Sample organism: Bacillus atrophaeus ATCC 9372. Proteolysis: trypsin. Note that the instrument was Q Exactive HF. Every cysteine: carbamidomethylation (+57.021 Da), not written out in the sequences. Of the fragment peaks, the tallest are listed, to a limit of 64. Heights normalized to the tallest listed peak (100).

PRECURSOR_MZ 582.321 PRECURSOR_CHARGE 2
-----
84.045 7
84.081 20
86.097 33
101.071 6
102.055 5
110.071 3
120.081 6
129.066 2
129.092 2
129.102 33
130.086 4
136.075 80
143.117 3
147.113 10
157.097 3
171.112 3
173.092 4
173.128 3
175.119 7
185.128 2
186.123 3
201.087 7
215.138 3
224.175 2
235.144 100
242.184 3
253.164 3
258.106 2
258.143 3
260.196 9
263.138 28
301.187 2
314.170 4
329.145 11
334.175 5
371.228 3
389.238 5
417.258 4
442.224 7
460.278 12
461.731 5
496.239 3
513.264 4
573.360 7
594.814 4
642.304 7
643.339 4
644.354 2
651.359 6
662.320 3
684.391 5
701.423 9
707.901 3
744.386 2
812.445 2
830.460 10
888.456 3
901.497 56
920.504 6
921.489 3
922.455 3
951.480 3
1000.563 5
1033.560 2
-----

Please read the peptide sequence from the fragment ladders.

The uncharged mass of the precursor at m/z 582.321 (2+) is 1162.627 Da.

Start at 19.018 (water plus a proton) and follow the y series from the C-terminus:
y1 147.113: +128.095 = K
y2 260.196: +113.083 = L/I
y3 389.238: +129.042 = E
y4 460.278: +71.040 = A
y5 573.360: +113.082 = L/I
y6 701.423: +128.063 = Q
y7 830.460: +129.037 = E
y8 901.497: +71.037 = A
y9 1000.563: +99.066 = V
Final y -> MH+: 163.07 = Y

Series: b; read from: N-terminus; start: a proton (1.007):
b2 263.138: +262.131 = a gap consistent with V + Y
b3 334.175: +71.037 = A

So the match is YVAEQIAELK, and its mass works out to 1162.623 Da. The mass differences alone cannot distinguish L from I.

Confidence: high, 99%
Peak labels: imm(E-H2O) = 84.045, imm(K-NH3) = 84.081, imm(L/I) = 86.097, imm(Q) = 101.071, imm(E) = 102.055, y(1)-H2O = 129.102, y(1)-NH3 = 130.086, imm(Y) = 136.075, int. VA-CO = 143.117, y(1) = 147.113, int. VA = 171.112, int. AE-CO = 173.092, int. IA = 185.128, int. AE = 201.087, a(2) = 235.144, y(2)-H2O = 242.184, int. EQ = 258.106, y(2) = 260.196, b(2) = 263.138, int. IAE = 314.170, int. AEQ = 329.145, b(3) = 334.175, y(3)-H2O = 371.228, y(3) = 389.238, y(4) = 460.278, y(5) = 573.360, y(6)-NH3 = 684.391, y(6) = 701.423, y(7)-H2O = 812.445, y(7) = 830.460, y(8) = 901.497, y(9) = 1000.563